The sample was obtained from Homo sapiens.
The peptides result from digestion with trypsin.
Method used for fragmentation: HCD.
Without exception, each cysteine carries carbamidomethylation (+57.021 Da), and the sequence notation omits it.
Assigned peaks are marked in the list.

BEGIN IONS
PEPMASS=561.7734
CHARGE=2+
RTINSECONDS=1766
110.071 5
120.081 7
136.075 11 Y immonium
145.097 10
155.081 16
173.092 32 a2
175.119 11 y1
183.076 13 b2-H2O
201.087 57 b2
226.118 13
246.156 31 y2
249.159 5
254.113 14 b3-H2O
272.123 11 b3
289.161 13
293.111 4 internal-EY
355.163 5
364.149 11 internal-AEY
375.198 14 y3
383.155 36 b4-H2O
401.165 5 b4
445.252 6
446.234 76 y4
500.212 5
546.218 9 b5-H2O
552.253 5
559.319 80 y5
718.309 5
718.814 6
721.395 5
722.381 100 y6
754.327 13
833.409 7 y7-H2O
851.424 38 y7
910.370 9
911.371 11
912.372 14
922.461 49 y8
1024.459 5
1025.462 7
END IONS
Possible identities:
#1 EAAEYIAQ[+0.9840]AR, probability 0.99
Mods: deamidation on Q8 | Calculated monoisotopic mass: 1121.5353 Da | Precursor error: -2.7 ppm | Matched intensity: 78% | Cleavages seen: 8 of 9 | Protein match: Peroxisomal biogenesis factor 3 (PEX3, P56589) | Organism: Homo sapiens | Stretches of unproven order: E1-A2